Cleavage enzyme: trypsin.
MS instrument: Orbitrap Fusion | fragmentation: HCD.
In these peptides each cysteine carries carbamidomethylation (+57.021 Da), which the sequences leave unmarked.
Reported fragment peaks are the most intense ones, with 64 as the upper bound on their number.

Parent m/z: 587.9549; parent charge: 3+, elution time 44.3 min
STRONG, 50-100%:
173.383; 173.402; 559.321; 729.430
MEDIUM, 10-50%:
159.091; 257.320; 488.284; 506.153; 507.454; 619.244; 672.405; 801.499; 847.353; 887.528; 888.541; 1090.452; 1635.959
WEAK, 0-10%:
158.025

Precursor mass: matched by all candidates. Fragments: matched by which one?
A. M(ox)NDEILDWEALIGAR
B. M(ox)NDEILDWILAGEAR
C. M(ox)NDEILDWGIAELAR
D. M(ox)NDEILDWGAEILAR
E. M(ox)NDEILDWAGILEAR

Answer: C

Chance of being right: 99%
Matched peaks: 159.09 -> Imm-W, 488.28 -> y4, 506.15 -> b4, 559.32 -> y5, 619.24 -> b5, 672.41 -> y6, 729.43 -> y7, 847.35 -> b7, 1090.45 -> b9